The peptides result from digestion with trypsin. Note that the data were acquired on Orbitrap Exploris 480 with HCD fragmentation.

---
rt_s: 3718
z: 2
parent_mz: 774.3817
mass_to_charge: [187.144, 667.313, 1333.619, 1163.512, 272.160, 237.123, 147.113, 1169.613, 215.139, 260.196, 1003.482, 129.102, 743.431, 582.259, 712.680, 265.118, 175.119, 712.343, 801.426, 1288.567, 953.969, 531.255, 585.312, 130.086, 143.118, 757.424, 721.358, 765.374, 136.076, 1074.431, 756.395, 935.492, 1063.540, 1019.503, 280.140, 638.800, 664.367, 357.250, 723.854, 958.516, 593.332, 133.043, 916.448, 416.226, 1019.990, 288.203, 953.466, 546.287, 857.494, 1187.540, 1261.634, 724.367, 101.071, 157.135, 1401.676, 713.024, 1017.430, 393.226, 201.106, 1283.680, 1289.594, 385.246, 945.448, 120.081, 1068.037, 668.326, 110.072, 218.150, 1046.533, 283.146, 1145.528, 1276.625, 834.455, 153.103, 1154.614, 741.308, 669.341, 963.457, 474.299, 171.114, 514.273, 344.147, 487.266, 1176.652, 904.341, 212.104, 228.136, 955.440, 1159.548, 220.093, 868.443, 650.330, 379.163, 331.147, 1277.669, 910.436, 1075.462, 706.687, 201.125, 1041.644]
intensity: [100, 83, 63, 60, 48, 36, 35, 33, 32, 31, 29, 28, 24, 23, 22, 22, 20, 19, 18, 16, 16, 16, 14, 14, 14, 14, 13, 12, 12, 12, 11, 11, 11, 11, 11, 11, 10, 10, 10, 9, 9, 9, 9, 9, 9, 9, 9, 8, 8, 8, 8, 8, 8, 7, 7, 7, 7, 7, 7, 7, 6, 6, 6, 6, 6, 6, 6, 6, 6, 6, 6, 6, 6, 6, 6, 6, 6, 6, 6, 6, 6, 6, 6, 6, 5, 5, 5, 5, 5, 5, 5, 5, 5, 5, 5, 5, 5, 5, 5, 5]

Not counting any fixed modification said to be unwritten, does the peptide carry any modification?
Yes. What should be reported: carbamidomethylation on C5.

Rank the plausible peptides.
1. TIGIC[Carbamidomethyl]SDHAGFELK (high, 99%)

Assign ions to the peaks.
mz,ion
110.072,imm H
120.081,imm F
129.102,y1-H2O
130.086,y1-NH3
133.043,imm C(cam)
143.118,internal-IG-CO
147.113,y1
171.114,internal-IG
187.144,a2
215.139,b2
260.196,y2
272.160,b3
357.250,a4
385.246,b4
582.259,y10 2+
593.332,y5
638.800,y11 2+
664.367,y6
667.313,y12 2+
723.854,y13 2+
765.374,precursor-H2O 2+
801.426,y7
916.448,y8
955.440,b9
1003.482,y9
1163.512,y10
1288.567,b12
1333.619,y12